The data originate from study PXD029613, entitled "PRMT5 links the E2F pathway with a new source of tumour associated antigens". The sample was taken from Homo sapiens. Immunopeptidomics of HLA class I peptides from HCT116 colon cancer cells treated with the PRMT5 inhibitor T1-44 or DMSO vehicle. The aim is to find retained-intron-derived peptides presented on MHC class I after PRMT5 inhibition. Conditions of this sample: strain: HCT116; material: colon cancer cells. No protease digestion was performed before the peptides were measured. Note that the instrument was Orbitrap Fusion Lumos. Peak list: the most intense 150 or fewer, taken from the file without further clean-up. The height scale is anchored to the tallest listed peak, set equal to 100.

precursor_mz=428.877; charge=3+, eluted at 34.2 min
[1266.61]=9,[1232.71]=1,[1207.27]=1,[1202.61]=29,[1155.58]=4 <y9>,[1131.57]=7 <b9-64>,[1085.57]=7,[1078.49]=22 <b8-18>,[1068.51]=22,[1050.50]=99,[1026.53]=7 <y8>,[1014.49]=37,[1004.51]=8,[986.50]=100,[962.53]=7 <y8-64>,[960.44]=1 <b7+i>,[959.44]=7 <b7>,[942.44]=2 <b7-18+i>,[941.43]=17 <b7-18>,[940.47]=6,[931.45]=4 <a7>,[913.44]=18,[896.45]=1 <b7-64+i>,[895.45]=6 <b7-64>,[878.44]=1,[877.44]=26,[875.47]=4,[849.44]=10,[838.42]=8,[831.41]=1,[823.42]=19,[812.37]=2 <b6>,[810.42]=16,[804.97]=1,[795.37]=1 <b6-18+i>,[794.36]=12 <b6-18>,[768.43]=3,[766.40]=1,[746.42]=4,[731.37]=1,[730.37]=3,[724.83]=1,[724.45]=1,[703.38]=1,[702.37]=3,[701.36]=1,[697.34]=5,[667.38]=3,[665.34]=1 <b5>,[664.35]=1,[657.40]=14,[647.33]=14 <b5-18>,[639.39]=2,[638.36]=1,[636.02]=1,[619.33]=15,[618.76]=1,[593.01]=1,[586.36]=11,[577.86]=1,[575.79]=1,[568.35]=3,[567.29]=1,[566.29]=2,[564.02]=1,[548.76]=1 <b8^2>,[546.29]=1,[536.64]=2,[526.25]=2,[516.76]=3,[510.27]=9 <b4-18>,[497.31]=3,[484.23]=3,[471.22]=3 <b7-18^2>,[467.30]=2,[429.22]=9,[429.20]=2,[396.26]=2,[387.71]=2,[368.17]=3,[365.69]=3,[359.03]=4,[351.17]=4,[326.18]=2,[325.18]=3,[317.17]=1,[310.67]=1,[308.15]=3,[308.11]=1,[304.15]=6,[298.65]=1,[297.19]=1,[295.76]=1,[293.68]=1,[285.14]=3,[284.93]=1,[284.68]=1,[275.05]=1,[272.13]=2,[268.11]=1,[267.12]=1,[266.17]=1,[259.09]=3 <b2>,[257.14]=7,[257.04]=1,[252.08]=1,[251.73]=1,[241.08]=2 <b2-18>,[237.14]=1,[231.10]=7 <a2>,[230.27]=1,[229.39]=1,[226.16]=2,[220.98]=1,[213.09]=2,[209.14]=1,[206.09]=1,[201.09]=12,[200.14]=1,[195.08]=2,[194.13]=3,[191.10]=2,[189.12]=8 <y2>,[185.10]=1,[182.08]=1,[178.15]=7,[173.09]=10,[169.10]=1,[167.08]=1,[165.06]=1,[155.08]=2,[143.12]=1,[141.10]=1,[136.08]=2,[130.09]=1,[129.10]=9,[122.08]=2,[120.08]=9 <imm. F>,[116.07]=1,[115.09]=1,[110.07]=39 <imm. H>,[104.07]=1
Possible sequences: {"EEIRHM[Oxidation]FHVA": "confident, 99%"}
Modified residues: oxidation on M6
Elemental formula: C56H85N17O16S
Matched intensity: 23%
Bonds covered: 6 of 9
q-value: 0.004
Source protein: Acetyl-CoA carboxylase 1 (ACACA, Q13085)
Organism: Homo sapiens
Observed mass: 1283.609 Da
Stretches of unproven order: I3-H5, V9-A10